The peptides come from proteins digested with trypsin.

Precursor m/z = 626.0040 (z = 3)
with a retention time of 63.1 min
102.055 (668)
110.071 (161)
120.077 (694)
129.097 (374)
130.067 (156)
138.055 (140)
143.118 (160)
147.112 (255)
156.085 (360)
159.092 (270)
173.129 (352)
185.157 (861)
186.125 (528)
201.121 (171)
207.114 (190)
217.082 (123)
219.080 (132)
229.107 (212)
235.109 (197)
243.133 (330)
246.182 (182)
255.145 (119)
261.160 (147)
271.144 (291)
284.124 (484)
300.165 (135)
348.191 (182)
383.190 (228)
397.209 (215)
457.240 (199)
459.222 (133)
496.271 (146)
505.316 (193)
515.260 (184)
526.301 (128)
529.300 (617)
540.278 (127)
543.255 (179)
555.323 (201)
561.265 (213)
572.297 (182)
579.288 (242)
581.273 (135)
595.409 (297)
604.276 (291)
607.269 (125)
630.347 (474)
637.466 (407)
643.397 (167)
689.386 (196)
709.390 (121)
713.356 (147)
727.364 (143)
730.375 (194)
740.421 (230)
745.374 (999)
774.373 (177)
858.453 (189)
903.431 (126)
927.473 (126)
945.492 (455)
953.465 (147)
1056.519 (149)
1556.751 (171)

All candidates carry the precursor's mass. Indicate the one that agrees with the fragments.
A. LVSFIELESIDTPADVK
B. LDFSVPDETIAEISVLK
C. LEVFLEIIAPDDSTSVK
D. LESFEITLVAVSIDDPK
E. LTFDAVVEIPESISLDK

A
The number of matched b and y ions is 8 for A, 2 for B, 3 for C, 2 for D and 1 for E.

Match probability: 0.99
Fragment annotation:
m/z 102.055: imm(E)
m/z 147.112: y1
m/z 246.182: y2
m/z 284.124: int. PAD
m/z 348.191: int. SFI
m/z 383.190: int. PADV
m/z 529.300: y5
m/z 630.347: y6
m/z 689.386: b6
m/z 727.364: y7-H2O
m/z 745.374: y7
m/z 858.453: y8
m/z 927.473: y9-H2O
m/z 945.492: y9
m/z 1056.519: y10-H2O